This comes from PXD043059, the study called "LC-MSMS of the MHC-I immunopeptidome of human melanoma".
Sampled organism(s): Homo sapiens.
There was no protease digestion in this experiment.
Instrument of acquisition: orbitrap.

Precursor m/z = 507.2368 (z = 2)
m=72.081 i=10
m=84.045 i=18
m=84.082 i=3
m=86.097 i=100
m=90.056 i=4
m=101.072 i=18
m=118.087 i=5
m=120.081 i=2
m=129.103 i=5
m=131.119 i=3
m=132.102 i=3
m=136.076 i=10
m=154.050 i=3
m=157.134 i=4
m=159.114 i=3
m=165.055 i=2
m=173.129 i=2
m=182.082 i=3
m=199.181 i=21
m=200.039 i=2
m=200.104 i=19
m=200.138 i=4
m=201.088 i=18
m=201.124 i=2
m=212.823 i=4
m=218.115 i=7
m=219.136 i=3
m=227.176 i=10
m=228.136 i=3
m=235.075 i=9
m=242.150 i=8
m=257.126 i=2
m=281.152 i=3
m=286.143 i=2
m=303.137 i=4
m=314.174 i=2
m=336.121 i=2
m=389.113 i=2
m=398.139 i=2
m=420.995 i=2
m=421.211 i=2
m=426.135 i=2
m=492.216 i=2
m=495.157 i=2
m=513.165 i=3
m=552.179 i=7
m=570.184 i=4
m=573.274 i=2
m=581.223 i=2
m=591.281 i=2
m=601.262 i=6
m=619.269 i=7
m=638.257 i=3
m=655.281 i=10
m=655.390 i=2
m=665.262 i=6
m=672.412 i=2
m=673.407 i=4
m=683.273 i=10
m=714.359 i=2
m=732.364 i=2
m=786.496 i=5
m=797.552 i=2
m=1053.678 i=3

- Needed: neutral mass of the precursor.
  It comes to 1012.459 Da, via (m/z − 1.00728) × 2.

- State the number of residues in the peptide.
  It contains 9 residues.

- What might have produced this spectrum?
  - SM[Oxidation]YDGLLQA: 0.99

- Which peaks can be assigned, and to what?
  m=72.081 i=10 ?
m=84.045 i=18 imm(Q-NH3)
m=84.082 i=3 ?
m=86.097 i=100 imm(L/I)
m=90.056 i=4 y1
m=101.072 i=18 imm(Q)
m=118.087 i=5 ?
m=120.081 i=2 ?
m=129.103 i=5 ?
m=131.119 i=3 ?
m=132.102 i=3 ?
m=136.076 i=10 imm(Y)
m=154.050 i=3 ?
m=157.134 i=4 ?
m=159.114 i=3 ?
m=165.055 i=2 ?
m=173.129 i=2 ?
m=182.082 i=3 ?
m=199.181 i=21 internal LL-CO
m=200.039 i=2 ?
m=200.104 i=19 y2-H2O
m=200.138 i=4 ?
m=201.088 i=18 y2-NH3
m=201.124 i=2 ?
m=212.823 i=4 ?
m=218.115 i=7 y2
m=219.136 i=3 ?
m=227.176 i=10 internal LL
m=228.136 i=3 ?
m=235.075 i=9 b2
m=242.150 i=8 internal LQ
m=257.126 i=2 ?
m=281.152 i=3 ?
m=286.143 i=2 internal DGL
m=303.137 i=4 ?
m=314.174 i=2 y3-NH3
m=336.121 i=2 internal YDG
m=389.113 i=2 ?
m=398.139 i=2 b3
m=420.995 i=2 ?
m=421.211 i=2 ?
m=426.135 i=2 internal M[Oxidation]YD
m=492.216 i=2 ?
m=495.157 i=2 b4-H2O
m=513.165 i=3 b4
m=552.179 i=7 b5-H2O
m=570.184 i=4 b5
m=573.274 i=2 ?
m=581.223 i=2 ?
m=591.281 i=2 ?
m=601.262 i=6 ?
m=619.269 i=7 ?
m=638.257 i=3 ?
m=655.281 i=10 a6
m=655.390 i=2 ?
m=665.262 i=6 b6-H2O
m=672.412 i=2 ?
m=673.407 i=4 ?
m=683.273 i=10 b6
m=714.359 i=2 ?
m=732.364 i=2 ?
m=786.496 i=5 ?
m=797.552 i=2 ?
m=1053.678 i=3 ?